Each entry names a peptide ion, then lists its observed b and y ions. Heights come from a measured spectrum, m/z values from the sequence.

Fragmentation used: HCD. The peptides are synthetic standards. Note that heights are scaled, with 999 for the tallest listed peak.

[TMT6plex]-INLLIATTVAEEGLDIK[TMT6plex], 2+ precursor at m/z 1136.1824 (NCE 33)
343.254	290	b1
376.276	480	y1
457.297	310	b2
489.360	899	y2
570.381	549	b3
604.387	210	y3
683.465	999	b4
717.471	70	y4
774.492	330	y5
796.549	789	b5
867.586	460	b6
903.535	200	y6
968.634	250	b7
1032.578	180	y7
1069.682	100	b8
1103.615	410	y8
1168.750	80	b9
1202.683	180	y9
1239.787	130	b10
1303.731	220	y10
1368.830	100	b11
1404.778	320	y11
1475.815	509	y12
1497.873	90	b12
1554.894	30	b13
1588.900	310	y13
1667.978	30	b14
1701.984	130	y14
1783.005	140	b15
1815.068	30	y15
1896.089	50	b16
1929.111	80	y16

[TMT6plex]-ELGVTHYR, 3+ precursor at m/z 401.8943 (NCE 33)
175.119	480	y1
238.124	390	y3++
288.648	220	y4++
338.182	420	y2
359.213	360	b1
472.297	200	b2
475.241	450	y3
529.318	999	b3
576.289	450	y4
628.387	250	b4
675.357	30	y5
729.434	60	b5
732.379	50	y6

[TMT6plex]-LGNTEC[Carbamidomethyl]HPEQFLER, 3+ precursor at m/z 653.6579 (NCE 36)
175.119	150	y1
304.162	20	y2
343.254	40	b1
400.276	30	b2
417.246	30	y3
459.738	100	y7++
514.319	100	b3
521.253	80	b7++
528.267	50	y8++
564.314	70	y4
608.282	20	y9++
615.366	140	b4
634.301	60	b9++
692.373	170	y5
698.330	90	b10++
744.409	370	b5
771.864	50	b11++
808.860	20	y13++
821.415	150	y6
828.406	20	b12++
892.927	20	b13++
904.440	380	b6
918.468	999	y7
1041.499	90	b7
1055.527	70	y8
1215.557	40	y9

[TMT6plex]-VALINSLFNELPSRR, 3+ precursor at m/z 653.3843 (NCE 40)
166.114	10	y2++
175.119	500	y1
258.156	150	y4++
314.698	180	y5++
329.239	220	b1
331.220	10	y2
379.219	20	y6++
400.276	410	b2
418.252	20	y3
436.241	40	y7++
509.775	70	y8++
513.360	999	b3
515.305	220	y4
566.317	30	y9++
609.833	30	y10++
626.444	619	b4
628.389	90	y5
666.855	40	y11++
723.397	50	y12++
740.487	380	b5
757.432	40	y6
779.939	40	y13++
815.457	110	y14++
827.519	480	b6
871.474	70	y7
892.517	50	b14++
940.603	130	b7
1018.543	80	y8
1087.671	40	b8
1131.627	20	y9
1218.659	20	y10
1330.757	20	b10
1332.702	30	y11
1445.786	10	y12